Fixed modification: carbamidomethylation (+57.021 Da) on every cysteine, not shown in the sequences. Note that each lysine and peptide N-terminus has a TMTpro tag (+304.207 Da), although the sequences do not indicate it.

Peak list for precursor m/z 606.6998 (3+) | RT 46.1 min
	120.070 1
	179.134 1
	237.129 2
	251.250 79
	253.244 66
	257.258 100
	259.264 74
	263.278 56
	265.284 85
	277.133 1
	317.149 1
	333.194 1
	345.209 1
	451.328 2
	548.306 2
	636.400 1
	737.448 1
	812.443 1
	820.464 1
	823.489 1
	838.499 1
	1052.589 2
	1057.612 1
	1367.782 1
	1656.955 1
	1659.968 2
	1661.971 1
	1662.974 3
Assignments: 451.328 y1, 548.306 b2, 636.400 y3, 737.448 y4, 838.499 y5, 1367.782 b7
Rank 1: QDKTTNAK
How sure: 0.90
Mods: only the fixed ones | Precursor error: -2.9 ppm | Neutral mass: 1817.078 Da | Residues the ladder does not order: Q1-D2, N6-A7

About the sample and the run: Species sampled: Cricetulus griseus. Sample conditions: run type: fraction series; strain: CHO-K1 GS; material: cells; extract: tryptic peptides, high pH reversed-phase fraction; fraction: fraction 3. Peptides were generated by digestion with trypsin. Instrument of acquisition: timsTOF Pro.